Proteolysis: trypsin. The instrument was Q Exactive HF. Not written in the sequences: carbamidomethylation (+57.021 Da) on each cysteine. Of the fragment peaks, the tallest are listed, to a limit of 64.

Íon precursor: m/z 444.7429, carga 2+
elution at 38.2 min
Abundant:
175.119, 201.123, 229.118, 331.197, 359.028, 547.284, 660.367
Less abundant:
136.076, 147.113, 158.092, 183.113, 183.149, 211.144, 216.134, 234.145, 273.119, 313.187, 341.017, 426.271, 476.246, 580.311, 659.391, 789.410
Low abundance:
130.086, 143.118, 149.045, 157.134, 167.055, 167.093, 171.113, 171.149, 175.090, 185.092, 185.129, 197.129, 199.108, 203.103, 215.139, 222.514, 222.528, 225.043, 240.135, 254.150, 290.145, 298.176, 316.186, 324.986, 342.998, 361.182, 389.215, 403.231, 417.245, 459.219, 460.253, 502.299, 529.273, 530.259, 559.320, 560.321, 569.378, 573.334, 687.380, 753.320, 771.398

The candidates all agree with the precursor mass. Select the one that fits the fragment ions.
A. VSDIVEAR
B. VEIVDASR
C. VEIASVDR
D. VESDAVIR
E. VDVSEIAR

Selected: C, VEIASVDR.

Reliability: 99%
Interpreted peaks:
- 157.134: int(IA-CO)
- 158.092: y1-NH3
- 175.119: y1
- 185.129: int(IA)
- 201.123: a2
- 229.118: b2
- 273.119: y2-NH3
- 290.145: y2
- 389.215: y3
- 459.219: y4-NH3
- 476.246: y4
- 529.273: y5-H2O
- 530.259: y5-NH3
- 547.284: y5
- 660.367: y6
- 771.398: y7-H2O
- 789.410: y7